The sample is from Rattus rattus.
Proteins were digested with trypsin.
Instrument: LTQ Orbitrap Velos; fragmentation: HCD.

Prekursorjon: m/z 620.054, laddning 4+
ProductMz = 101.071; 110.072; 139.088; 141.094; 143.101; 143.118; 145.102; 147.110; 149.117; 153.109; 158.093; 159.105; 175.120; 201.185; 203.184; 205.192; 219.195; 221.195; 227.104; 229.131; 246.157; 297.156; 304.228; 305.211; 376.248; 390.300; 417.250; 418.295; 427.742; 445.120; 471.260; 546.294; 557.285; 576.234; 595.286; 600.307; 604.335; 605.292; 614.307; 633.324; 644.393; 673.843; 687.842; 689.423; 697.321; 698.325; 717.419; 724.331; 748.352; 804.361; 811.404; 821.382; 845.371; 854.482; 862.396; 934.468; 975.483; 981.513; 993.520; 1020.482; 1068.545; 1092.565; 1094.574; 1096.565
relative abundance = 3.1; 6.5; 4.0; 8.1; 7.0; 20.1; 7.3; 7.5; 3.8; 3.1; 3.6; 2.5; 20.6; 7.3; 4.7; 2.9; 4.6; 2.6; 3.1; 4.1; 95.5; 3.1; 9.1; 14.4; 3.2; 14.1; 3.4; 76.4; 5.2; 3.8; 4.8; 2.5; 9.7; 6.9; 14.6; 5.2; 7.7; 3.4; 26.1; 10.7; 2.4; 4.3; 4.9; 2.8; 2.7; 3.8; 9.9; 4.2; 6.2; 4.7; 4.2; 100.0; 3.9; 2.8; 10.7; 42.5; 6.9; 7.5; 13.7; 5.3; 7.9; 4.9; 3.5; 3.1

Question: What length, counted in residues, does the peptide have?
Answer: Peptide length = 19 residues.

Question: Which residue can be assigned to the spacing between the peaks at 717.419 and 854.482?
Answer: gap=137.063; residue=histidine (H); residue mass=137.059

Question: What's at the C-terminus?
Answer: R = arginine.

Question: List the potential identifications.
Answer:
1. [iTRAQ8plex]-ANNLHSGDNFQLNDSEIER [very strong]

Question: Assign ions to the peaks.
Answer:
  175.120 y1+
  417.250 y3+
  546.294 y4+
  633.324 y5+
  748.352 y6+
  862.396 y7+
  975.483 y8+
  376.248 b1+
  604.335 b3+
  717.419 b4+
  854.482 b5+
  427.742 b5++
  471.260 b6++
  557.285 b8++
  614.307 b9++
  687.842 b10++
  158.093 y1-NH3+
  845.371 y7-NH3+
  981.513 b7-NH3+
  605.292 b9-H2O++
  689.423 a4+
  101.071 immonium Q
  110.072 immonium H
  305.211 intact tag

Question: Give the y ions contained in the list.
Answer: y1, y3, y4, y5, y6, y7 and y8.

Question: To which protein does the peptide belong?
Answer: Oxysterol-binding protein (Osbpl8, A0A0G2JXN8, Rattus norvegicus), residues 321 to 339.